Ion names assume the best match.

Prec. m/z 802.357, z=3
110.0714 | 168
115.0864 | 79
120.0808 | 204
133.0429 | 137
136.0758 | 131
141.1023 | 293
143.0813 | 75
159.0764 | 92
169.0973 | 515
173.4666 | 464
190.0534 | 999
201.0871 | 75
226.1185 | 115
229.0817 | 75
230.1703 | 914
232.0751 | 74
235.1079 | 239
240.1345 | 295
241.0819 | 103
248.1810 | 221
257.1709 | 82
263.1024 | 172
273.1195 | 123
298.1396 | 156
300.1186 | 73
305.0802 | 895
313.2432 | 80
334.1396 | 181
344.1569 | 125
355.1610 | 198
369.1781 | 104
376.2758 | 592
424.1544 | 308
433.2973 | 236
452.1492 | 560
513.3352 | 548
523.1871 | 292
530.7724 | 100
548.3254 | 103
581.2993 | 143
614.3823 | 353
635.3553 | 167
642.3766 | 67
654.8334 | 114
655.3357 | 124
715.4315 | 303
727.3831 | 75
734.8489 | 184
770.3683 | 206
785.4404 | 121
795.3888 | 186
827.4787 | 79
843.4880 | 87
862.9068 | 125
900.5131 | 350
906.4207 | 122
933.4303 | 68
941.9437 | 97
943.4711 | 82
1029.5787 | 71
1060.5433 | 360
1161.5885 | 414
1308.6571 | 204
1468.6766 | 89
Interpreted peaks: 376.2758 is y1, 513.3352 is y2, 257.1709 is y2 2+, 614.3823 is y3, 715.4315 is y4, 843.4880 is y5, 900.5131 is y6, 1060.5433 is y7, 530.7724 is y7 2+, 1161.5885 is y8, 581.2993 is y8 2+, 1308.6571 is y9, 654.8334 is y9 2+, 1468.6766 is y10, 734.8489 is y10 2+, 770.3683 is y11 2+, 862.9068 is y13 2+, 906.4207 is y14 2+, 941.9437 is y15 2+, 190.0534 is b1, 305.0802 is b2, 452.1492 is b3, 523.1871 is b4, 933.4303 is y15-NH3 2+, 241.0819 is b2-CH4SO, 424.1544 is a3, 115.0864 is int(AA-CO), 143.0813 is int(AA), 159.0764 is int(AS), 232.0751 is int(AC(+57.02)), 235.1079 is int(DF-CO), 263.1024 is int(DF), 273.1195 is int(SGQ), 334.1396 is int(DFA), 344.1569 is int(ASGQ), 110.0714 is immonium H, 120.0808 is immonium F, 133.0429 is immonium C(cam), 230.1703 is whole tag, 655.3357 is y9 2+ M+1
ID: (+42.01)-M(+15.99)DFAASGQAC(+57.02)FTC(+57.02)GQTTHK(+229.16)
Chance of being right: 99%
Next best: none
PTMs: acetylation on the N-terminus, oxidation on M1, carbamidomethylation on C10, carbamidomethylation on C13 and a TMT 6/10/11-plex tag on K19
Matched intensity: 72%
Backbone bonds with an ion: 17 of 18
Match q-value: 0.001
Observed mass: 2404.049 Da
Residues the ladder does not order: G7-Q8

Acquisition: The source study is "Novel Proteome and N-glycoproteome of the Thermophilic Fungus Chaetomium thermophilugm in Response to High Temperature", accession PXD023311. The biological material was derived from Thermochaetoides thermophila. Experimental condition: strain: CGMCC 3.17990; material: mycelium; medium: CCM medium; time: 3 days growth; temperature: 30, 50 and 55 °C mixed in one TMT set; fraction: 1. Digestion: trypsin. Mass spectrometer Q Exactive Plus, fragmentation HCD.